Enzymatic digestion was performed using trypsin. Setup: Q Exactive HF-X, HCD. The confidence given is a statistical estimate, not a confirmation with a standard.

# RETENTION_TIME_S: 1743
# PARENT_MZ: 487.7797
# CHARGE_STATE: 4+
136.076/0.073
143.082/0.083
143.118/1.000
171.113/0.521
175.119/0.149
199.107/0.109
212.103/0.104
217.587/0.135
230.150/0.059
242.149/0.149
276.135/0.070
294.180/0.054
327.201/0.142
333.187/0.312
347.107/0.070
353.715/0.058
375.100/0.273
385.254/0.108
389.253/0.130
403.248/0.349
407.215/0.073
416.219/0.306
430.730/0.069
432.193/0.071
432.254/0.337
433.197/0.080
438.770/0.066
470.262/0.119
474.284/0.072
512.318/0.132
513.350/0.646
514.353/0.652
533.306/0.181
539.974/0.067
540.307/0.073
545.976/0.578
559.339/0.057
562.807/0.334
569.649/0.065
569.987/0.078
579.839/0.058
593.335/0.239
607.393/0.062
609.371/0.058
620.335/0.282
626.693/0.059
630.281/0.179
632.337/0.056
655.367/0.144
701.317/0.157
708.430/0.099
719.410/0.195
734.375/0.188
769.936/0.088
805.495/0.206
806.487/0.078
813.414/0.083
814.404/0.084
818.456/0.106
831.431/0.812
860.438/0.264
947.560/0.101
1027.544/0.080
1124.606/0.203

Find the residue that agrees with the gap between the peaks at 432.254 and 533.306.
It works out to 101.052, which fits threonine (T) (residue mass 101.048).

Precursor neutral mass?
Computed: 1947.090 Da. Method: (m/z − 1.00728) × 4.

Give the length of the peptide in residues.
20 amino acid residues.

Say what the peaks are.
143.082 [int AA], 143.118 [a2], 171.113 [b2], 175.119 [y1], 199.107 [int PT], 212.103 [int PN], 230.150 [int TK], 242.149 [b3], 294.180 [int PPV], 327.201 [int PTK], 333.187 [y3], 407.215 [y8-H2O^2], 416.219 [y8^2], 432.254 [y4], 512.318 [int PTKGK], 533.306 [y5], 545.976 [y16^3], 559.339 [b12^2], 562.807 [y11^2], 569.649 [y17^3], 569.987 [y17^3 isotope], 593.335 [y18^3], 609.371 [int PTKGKP], 620.335 [y6], 655.367 [y13^2], 719.410 [y14^2], 734.375 [y7], 769.936 [y15^2], 806.487 [b9-H2O], 813.414 [y8-H2O], 814.404 [y8-NH3], 818.456 [y16^2], 831.431 [y8], 1027.544 [y10], 1124.606 [y11]

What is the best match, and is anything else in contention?
AVAAPTKGKPPVPNSTVSAR [99%]

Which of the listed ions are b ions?
b2, b3 and b12.